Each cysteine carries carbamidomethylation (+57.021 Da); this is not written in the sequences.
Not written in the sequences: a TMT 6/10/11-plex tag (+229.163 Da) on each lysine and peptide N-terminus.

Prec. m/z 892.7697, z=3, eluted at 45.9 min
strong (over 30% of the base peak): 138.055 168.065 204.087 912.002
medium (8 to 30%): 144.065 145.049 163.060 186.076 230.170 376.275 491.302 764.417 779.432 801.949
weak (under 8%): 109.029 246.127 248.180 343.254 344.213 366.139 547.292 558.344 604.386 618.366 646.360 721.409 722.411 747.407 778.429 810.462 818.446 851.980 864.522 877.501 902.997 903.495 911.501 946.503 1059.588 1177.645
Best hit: N[Glycan:HexNAc2Hex4]VTAQICIDK as its M+2 isotope
Probability correct: 90%
Monoisotopic mass: 2673.2819 Da | Cleavages seen: 7 of 9 | Source protein: Collagen alpha-1(VI) chain (COL6A1, P12109) | Protein's organism: Homo sapiens | Neutral mass: 2675.287 Da (M+2 peak) | Residues the ladder does not order: T3-Q5
Ions assigned: 138.055 (ox HexNAc fragment) | 144.065 (ox HexNAc fragment) | 168.065 (ox HexNAc-2H2O) | 186.076 (ox HexNAc-H2O) | 204.087 (ox HexNAc) | 230.170 (intact tag) | 344.213 (b1) | 366.139 (ox HexHexNAc) | 376.275 (y1) | 491.302 (y2) | 604.386 (y3) | 764.417 (y4) | 810.462 (Y0^2+) | 877.501 (y5) | 912.002 (Y1^2+) | 1177.645 (y8)

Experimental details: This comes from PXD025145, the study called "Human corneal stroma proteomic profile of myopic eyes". The biological source of the sample is Homo sapiens. The digestion used trypsin. The peptide ions were fragmented by HCD; the mass spectrometer was Q Exactive.